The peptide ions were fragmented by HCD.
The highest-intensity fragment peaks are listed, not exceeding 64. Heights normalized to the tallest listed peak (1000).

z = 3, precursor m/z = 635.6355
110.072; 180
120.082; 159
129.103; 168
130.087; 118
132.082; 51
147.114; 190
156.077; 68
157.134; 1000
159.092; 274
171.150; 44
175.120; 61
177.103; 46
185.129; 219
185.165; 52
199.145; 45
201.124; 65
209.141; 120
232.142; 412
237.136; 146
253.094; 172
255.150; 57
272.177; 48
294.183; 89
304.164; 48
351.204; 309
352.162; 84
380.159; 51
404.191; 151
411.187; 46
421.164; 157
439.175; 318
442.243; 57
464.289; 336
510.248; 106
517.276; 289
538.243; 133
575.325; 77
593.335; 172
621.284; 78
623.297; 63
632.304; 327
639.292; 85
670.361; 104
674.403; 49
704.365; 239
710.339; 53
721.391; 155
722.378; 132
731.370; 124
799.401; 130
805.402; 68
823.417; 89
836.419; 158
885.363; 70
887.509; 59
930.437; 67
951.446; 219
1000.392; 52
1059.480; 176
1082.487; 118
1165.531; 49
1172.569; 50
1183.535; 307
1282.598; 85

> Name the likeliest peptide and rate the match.
ALWDHVTMDDQELGFK
Probability correct: 0.99

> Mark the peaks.
  110.07 Imm-H
  120.08 Imm-F
  129.10 y1-H2O
  130.09 y1-NH3
  147.11 y1
  157.13 a2
  159.09 Imm-W
  185.13 b2
  201.12 internal VT
  209.14 internal HV-CO
  237.14 internal HV
  253.09 internal DH
  294.18 y2
  351.20 y3
  352.16 internal DHV
  439.18 internal WDH
  464.29 y4
  538.24 internal WDHV
  575.33 y5-H2O
  593.34 y5
  623.30 b5
  710.34 y12^2
  721.39 y6
  805.40 b7-H2O
  823.42 b7
  836.42 y7
  951.45 y8
  1082.49 y9
  1165.53 y10-H2O
  1183.54 y10
  1282.60 y11